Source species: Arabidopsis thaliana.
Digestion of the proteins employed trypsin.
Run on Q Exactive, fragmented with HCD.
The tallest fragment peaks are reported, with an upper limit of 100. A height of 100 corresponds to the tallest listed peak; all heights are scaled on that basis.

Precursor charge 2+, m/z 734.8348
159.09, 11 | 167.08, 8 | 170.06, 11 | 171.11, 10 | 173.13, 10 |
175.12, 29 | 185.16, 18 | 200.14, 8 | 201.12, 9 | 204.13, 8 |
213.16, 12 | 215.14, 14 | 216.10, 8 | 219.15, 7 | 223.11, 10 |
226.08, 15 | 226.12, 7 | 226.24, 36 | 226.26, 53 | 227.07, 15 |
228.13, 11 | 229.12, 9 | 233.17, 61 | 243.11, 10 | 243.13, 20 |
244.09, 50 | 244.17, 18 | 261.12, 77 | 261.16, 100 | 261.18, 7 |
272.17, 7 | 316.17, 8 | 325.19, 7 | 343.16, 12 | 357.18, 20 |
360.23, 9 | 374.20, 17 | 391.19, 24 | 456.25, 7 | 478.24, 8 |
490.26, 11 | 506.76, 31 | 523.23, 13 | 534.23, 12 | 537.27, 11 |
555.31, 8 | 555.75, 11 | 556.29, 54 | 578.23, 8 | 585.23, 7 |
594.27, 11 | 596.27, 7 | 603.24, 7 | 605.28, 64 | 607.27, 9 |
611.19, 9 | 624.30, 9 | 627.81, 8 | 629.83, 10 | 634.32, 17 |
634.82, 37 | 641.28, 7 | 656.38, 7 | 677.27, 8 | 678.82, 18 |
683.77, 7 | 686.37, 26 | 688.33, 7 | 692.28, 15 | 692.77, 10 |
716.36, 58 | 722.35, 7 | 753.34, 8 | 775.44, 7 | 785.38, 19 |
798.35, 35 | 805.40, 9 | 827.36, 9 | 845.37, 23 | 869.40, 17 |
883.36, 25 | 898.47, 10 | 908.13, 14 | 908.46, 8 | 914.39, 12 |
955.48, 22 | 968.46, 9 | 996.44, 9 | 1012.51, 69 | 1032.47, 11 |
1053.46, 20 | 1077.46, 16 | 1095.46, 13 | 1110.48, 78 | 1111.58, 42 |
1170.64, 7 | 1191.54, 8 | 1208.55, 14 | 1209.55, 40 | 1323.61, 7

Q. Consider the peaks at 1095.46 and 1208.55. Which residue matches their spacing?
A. Gap: 113.09 | Match: leucine or isoleucine (L/I) | Residue mass: 113.08

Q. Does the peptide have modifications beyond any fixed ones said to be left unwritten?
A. None to report.

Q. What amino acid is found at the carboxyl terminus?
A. Glutamine, Q.

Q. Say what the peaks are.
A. 159.09 -> Imm-W | 215.14 -> a2 | 243.11 -> y2-H2O | 243.13 -> b2 | 244.09 -> y2-NH3 | 261.12 -> y2 | 357.18 -> y3-NH3 | 374.20 -> y3 | 537.27 -> y4 | 607.27 -> y5-NH3 | 624.30 -> y5 | 753.34 -> y6 | 827.36 -> b7-H2O | 845.37 -> b7 | 914.39 -> b8-H2O | 996.44 -> y8 | 1077.46 -> b9-H2O | 1095.46 -> b9 | 1208.55 -> b10

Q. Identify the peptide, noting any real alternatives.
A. LETEGWESYLNQ - firm